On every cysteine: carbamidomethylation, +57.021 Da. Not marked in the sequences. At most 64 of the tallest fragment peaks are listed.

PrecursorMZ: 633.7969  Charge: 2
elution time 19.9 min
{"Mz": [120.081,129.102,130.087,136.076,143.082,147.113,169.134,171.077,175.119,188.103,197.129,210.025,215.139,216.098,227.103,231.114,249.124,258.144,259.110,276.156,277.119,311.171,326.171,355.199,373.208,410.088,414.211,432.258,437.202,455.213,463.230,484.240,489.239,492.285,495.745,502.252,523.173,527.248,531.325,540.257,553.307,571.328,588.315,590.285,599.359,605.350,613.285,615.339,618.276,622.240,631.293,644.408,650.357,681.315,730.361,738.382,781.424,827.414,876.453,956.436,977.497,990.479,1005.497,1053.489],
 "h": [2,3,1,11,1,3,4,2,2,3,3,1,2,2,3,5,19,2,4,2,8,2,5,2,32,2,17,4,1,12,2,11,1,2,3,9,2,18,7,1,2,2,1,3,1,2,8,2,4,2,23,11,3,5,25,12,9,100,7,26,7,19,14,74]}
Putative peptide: EFYPVEEPEK [99%]
Modified residues: none
Chemical formula: C59H83N11O20
Theoretical neutral mass: 1265.5816 Da
Mass error: -1.8 ppm
Bonds covered: 8 of 9
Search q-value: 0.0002
Source protein: 2-oxoglutarate dehydrogenase, mitochondrial (PPAR00522_LOCUS21743, A0A7S0YTI5)
Position in protein: 893-902
Marked peaks: [(147.113, "y1+"), (276.156, "y2+"), (373.208, "y3+"), (502.252, "y4+"), (631.293, "y5+"), (730.361, "y6+"), (827.414, "y7+"), (414.211, "y7++"), (990.479, "y8+"), (495.745, "y8++"), (277.119, "b2+"), (129.102, "y1-H2O+"), (130.087, "y1-NH3+"), (258.144, "y2-H2O+"), (355.199, "y3-H2O+"), (484.240, "y4-H2O+"), (613.285, "y5-H2O+"), (259.110, "b2-H2O+"), (249.124, "a2+"), (169.134, "internal PV-CO"), (197.129, "internal PV"), (227.103, "internal EP"), (326.171, "internal PVE"), (455.213, "internal PVEE"), (120.081, "imm F"), (136.076, "imm Y")]

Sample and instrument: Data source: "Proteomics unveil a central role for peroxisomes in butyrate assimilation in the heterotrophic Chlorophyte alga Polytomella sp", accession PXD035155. Source species: Polytomella sp. SAG 198.80. Conditions of this sample: strain: SAG 198.80; material: cells; medium: HBP medium with butyrate (1 gC/L); time: exponential growth phase. Digestion was done with trypsin. The mass spectrometer used for acquisition was Q Exactive HF.